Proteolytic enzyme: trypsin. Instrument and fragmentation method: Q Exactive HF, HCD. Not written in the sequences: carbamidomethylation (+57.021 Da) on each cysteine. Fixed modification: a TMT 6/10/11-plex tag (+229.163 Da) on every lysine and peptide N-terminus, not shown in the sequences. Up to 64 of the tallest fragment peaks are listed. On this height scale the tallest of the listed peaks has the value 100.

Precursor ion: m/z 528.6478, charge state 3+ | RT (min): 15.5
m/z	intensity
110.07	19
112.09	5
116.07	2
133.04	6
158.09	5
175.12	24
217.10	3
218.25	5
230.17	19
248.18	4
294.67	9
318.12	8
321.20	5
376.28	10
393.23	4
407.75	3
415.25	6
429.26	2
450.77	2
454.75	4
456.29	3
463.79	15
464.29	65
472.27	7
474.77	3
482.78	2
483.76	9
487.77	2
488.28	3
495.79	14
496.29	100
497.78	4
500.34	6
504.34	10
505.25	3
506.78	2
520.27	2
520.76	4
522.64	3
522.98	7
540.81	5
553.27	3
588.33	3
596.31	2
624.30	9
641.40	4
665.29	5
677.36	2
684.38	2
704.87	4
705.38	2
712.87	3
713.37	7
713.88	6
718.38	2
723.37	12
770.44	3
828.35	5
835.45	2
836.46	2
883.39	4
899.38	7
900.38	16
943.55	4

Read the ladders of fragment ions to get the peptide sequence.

Taking the precursor at m/z 528.6478 with its charge of 3+, we get a neutral mass of 1582.922 Da.

From a start of water plus a proton (19.018), the y ions read from the C-terminal end:
y1 376.28: +357.26 = K(+229.16)
y2 504.34: +128.06 = Q
y3 641.40: +137.06 = H
y4 770.44: +129.04 = E
From the last y ion to the intact peptide (MH+): 813.49 = residues not identified by this step

The b ions, taken from the N-terminus, build up from a proton (1.007):
b 588.33: +587.32 = residues not identified by this step
b 943.55: +355.22 = residues not identified by this step
Whole peptide (MH+, less water) minus the last b ion: 622.37 = residues not identified by this step

b 588.33 plus y 770.44 differs from the neutral mass plus two protons by 226.17 = maybe L/I + L/I

Putting the steps together: (587.32 Da)(226.17 Da)EHQK. This is not a full sequence.

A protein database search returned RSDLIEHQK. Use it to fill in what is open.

- [TMT6plex]-RSD: calculated 587.323, observed 587.32
- LI: calculated 226.168, observed 226.17
Calculated mass 1582.920 Da; observed 1582.922 Da.

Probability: 99%
Identified fragments: H immonium 110.07; R-NH3 immonium 112.09; intact tag 230.17; b(3)(2+) 294.67; y(3)(2+) 321.20; y(1) 376.28; b(5)(2+) 407.75; b(6)(2+) 472.27; y(2) 504.34; precursor-NH3(3+) 522.98; b(7)(2+) 540.81; b(3) 588.33; y(3) 641.40; b(4)-NH3 684.38; y(4) 770.44; b(6) 943.55